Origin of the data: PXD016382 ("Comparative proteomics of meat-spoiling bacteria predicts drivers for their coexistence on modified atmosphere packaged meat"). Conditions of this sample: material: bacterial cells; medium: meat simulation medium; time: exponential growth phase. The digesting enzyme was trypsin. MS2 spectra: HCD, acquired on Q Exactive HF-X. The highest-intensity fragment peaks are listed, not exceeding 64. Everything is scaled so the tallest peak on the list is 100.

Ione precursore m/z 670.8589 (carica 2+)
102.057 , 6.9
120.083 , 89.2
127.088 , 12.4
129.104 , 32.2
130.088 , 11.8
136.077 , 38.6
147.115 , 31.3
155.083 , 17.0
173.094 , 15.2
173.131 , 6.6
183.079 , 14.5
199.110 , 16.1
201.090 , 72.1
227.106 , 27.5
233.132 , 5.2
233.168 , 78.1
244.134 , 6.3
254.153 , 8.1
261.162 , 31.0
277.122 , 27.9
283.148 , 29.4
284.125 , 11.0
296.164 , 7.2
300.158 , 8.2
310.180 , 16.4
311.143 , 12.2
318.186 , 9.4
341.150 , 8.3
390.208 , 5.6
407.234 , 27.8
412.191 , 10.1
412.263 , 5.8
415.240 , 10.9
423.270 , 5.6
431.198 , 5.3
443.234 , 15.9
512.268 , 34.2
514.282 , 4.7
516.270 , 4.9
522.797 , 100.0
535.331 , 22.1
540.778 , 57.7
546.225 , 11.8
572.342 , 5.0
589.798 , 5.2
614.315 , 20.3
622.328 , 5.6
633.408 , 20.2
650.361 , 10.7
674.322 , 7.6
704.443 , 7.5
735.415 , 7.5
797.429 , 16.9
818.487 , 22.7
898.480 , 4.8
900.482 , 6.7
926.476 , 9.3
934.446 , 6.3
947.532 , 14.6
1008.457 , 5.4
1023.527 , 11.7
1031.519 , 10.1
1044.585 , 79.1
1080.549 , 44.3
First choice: LFGPEFDKPYK (99%)
Molecular formula: C66H93N13O17 | Calculated monoisotopic mass: 1339.6812 Da | Mass error: +16.4 ppm | Bond coverage: 10 of 10 | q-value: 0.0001 | Residues the ladder does not order: none
Annotation: 120.083 imm F; 233.168 a2; 540.778 y9 2+; 1080.549 y9; 136.077 imm Y; 512.268 y8 2+; 129.104 y1-H2O; 147.115 y1; 261.162 b2; 277.122 int. EF; 407.234 y3; 227.106 int. PE; 535.331 y4; 614.315 y10 2+; 155.083 int. GP; 797.429 y6; 310.180 y2; 199.110 int. PE-CO; 127.088 int. GP-CO; 130.088 y1-NH3; 1023.527 y8; 415.240 b4; 650.361 y5; 318.186 b3; 926.476 y7; 102.057 imm E; 244.134 int. DK; 390.208 y3-NH3; 431.198 int. FGPE; 516.270 b9 2+